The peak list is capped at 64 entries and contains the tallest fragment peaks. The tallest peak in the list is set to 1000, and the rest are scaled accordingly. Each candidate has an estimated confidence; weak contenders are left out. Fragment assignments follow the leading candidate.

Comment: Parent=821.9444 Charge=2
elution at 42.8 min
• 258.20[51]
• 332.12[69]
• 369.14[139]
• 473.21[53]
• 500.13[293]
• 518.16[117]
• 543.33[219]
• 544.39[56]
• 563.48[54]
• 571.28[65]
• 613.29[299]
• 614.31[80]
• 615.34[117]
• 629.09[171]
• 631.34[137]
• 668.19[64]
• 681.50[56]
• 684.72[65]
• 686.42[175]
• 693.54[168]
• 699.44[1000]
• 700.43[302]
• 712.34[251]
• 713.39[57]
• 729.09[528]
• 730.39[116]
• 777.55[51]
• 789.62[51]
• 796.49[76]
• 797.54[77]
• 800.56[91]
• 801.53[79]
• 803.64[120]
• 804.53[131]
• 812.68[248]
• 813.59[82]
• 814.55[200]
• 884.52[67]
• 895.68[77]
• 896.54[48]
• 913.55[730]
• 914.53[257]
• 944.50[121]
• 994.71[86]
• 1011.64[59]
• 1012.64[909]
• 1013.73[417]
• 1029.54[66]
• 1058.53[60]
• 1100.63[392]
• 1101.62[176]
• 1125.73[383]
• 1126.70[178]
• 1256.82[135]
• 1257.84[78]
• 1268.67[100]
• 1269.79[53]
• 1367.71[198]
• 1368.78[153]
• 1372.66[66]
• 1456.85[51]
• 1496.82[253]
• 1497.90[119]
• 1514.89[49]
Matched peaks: 543.33 y5, 699.44 y6 +R, 814.55 y7 +D, 913.55 y8 +V, 1012.64 y9 +V, 1125.73 y10 +I, 563.48 y10++, 1256.82 y11 +M, 629.09 y11++, 693.54 y12++ +E, 1456.85 y13 +A, 729.09 y13++, 518.16 b5, 631.34 b6 +I, 730.39 b7 +V, 944.50 b9 +VD, 1100.63 b10 +R, 1268.67 b12 +PA, 1367.71 b13 +V, 1496.82 b14 +E, 681.50 y6-H2O, 796.49 y7-H2O, 797.54 y7-NH3, 895.68 y8-H2O, 369.14 b4-H2O, 500.13 b5-H2O, 613.29 b6-H2O, 712.34 b7-H2O, 544.39 y5 isotope, 700.43 y6 isotope, 914.53 y8 isotope, 1013.73 y9 isotope, 1101.62 b10 isotope, 1126.70 y10 isotope, 1257.84 y11 isotope, 1269.79 b12 isotope, 1497.90 b14 isotope
Top candidate: SVAEMIVVDRPAVEK
Probability: 99%
Lower-ranked matches: none close
Chemical formula: C71H123N19O23S; Precursor mass error: -1.1 ppm; Matched intensity: 79%; Bonds covered: 12 of 14; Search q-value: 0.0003; Precursor neutral mass: 1641.874 Da; Order taken from the database: S1-V2, P11-A12

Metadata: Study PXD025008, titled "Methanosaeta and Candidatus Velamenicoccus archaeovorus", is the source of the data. Enzymatic digestion was performed using trypsin. Run on LTQ Orbitrap Velos, fragmented with CID. Low-resolution MS/MS; allow 0.5 m/z on fragment masses.